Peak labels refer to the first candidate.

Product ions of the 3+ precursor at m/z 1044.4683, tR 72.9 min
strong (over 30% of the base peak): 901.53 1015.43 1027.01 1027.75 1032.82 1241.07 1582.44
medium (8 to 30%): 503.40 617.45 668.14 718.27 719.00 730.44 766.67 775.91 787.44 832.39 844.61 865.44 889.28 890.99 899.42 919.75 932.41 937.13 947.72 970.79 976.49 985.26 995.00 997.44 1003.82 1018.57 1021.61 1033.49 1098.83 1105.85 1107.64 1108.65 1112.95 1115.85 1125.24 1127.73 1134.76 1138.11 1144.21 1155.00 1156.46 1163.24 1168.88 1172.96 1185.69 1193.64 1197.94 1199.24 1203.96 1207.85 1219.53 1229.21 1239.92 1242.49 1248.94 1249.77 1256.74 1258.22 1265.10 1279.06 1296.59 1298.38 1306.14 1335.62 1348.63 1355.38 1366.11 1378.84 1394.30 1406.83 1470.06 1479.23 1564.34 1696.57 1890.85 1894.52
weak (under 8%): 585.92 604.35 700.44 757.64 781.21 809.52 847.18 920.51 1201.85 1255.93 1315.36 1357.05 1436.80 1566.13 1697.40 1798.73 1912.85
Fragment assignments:
503.40: y5
617.45: y6
700.44: b8-17
718.27: y15^2
730.44: y7
787.44: y8
832.39: y17^2
844.61: y9
847.18: b9-17
889.28: y19^2
899.42: b19^2
901.53: y10
976.49: b21-18^2
985.26: b21^2
997.44: y11-18
1003.82: y21^2
1015.43: y11
1105.85: y23^2
1115.85: b23^2
1134.76: y24^2
1172.96: b25^2
1207.85: y25^2
1219.53: y13
1255.93: y26-18^2
1258.22: b27^2
1265.10: y26^2
1306.14: b28-18^2
1315.36: b28^2
1355.38: b14
1378.84: y29^2
1394.30: b30^2
1479.23: b32^2
1582.44: b17
1696.57: b18
1697.40: b18+i
1912.85: b20
What it could be:
#1 GFNGGGLNM[+15.9949]GGFDN[+0.9840]GGLNTDGFNGGGLNTGGLR 50%
#2 GFNGGGLNM[+15.9949]GGFDNGGLN[+0.9840]TDGFNGGGLNTGGLR 15%
#3 GFN[+0.9840]GGGLNM[+15.9949]GGFDNGGLNTDGFNGGGLNTGGLR 10%
#4 other 25%
These differ only in where the modification sits.

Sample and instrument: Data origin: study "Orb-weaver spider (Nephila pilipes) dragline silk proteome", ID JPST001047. Sample organism: Nephila pilipes. Proteolytic enzyme: trypsin. Spectra from LTQ Orbitrap. Fragment tolerance: 0.5 m/z.